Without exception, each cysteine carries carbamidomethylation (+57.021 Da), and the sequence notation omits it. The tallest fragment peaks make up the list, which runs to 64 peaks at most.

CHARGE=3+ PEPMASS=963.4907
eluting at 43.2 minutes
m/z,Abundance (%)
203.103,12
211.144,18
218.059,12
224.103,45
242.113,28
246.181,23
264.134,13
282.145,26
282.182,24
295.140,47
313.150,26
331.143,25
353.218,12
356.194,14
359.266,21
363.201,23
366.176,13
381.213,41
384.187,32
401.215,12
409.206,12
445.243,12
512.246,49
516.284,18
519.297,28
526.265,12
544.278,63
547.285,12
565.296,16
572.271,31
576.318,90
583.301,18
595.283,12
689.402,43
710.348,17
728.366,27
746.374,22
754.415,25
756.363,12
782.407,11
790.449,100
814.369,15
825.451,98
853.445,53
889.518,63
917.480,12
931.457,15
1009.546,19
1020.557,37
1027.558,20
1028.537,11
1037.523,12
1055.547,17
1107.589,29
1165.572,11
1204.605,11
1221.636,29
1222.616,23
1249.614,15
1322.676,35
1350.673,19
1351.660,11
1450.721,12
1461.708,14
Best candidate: unidentified
Measured neutral mass: 2887.450 Da

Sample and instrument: Biological source: Saccharomyces cerevisiae. The sample was digested using trypsin. The spectra come from Q Exactive HF, and fragmentation was by HCD.